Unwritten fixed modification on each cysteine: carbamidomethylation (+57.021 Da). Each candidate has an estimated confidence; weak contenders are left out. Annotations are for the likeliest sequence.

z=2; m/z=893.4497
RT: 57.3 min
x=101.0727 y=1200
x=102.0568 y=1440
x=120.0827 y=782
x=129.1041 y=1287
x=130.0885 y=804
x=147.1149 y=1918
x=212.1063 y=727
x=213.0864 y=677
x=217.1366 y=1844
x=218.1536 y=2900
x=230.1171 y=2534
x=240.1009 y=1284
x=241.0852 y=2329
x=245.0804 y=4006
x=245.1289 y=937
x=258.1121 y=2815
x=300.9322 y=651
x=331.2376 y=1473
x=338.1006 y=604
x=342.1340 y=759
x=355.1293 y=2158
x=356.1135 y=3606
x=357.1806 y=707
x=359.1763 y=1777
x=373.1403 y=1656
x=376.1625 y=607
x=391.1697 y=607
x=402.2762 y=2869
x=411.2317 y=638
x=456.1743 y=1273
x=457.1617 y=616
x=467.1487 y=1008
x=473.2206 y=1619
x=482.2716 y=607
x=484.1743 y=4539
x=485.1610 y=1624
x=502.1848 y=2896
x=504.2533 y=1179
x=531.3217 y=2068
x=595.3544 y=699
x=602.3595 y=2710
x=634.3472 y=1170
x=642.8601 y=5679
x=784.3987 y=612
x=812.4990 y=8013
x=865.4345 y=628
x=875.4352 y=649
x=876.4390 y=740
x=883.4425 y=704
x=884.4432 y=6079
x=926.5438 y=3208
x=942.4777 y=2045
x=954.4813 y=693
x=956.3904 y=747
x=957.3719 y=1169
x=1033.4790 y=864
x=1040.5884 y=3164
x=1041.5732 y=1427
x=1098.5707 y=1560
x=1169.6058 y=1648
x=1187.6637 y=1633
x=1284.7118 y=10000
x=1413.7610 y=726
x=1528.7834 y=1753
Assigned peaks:
147.1149	y1
218.1536	y2
331.2376	y3
402.2762	y4
531.3217	y5
602.3595	y6
812.4990	y8
926.5438	y9
1040.5884	y10
1187.6637	y11
1284.7118	y12
642.8601	y12^2
1413.7610	y13
1528.7834	y14
258.1121	b2
373.1403	b3
502.1848	b4
129.1041	y1-H2O
130.0885	y1-NH3
634.3472	y12-NH3^2
240.1009	b2-H2O
241.0852	b2-NH3
355.1293	b3-H2O
356.1135	b3-NH3
484.1743	b4-H2O
485.1610	b4-NH3
956.3904	b8-H2O
957.3719	b8-NH3
101.0727	a1
230.1171	a2
884.4432	prec-H2O^2
212.1063	internal-NP
245.0804	internal-ED
342.1340	internal-DEP
359.1763	internal-PFN
411.2317	internal-PLAE
473.2206	internal-PFNN
482.2716	internal-PLAEA
595.3544	internal-PLAEAL
102.0568	E immonium
120.0827	F immonium
Top candidate: QEDEPFNNPLAEALAK, 0.99
Theoretical neutral mass: 1784.8581 Da
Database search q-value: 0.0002
Protein match: DNA topoisomerase 3 (topB, A0A2X0QJF9)
Precursor neutral mass: 1784.885 Da
Residues whose order the peaks leave open: Q1-E2, P9-L10

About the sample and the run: Sample conditions: material: bacterial cells; medium: meat simulation medium; time: exponential growth phase. The sample was digested using trypsin. Note that the data were acquired on Q Exactive HF-X with HCD fragmentation.